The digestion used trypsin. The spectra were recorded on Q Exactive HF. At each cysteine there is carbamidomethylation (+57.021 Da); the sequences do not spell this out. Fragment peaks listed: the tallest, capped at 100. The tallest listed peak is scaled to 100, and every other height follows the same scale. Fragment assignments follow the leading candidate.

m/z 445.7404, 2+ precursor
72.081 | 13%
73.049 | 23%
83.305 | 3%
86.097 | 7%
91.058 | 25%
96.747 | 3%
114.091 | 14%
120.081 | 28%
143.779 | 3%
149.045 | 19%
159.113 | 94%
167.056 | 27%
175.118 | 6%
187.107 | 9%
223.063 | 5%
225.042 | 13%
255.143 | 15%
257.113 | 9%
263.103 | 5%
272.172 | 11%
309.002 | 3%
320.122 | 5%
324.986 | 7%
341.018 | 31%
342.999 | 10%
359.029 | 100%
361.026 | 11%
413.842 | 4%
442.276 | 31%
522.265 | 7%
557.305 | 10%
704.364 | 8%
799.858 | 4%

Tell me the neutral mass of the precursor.
By the relation M = (m/z − 1.00728) × 2, M is 889.466 Da.

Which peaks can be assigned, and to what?
72.081	immonium V
86.097	immonium L/I
120.081	immonium F
159.113	a2
175.118	y1
187.107	b2
255.143	y2-17
263.103	FD internal
272.172	y2
320.122	FDG internal
442.276	y4
557.305	y5
704.364	y6

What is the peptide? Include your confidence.
SVFDGIPR (0.99)

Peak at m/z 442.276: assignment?
The peak at m/z 442.276 is y4: the last 4 residues (GIPR), charge 1+.

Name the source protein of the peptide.
Amino acid ABC transporter, permease protein (SP_1461, A0A0H2UQV7), residues 29 to 36.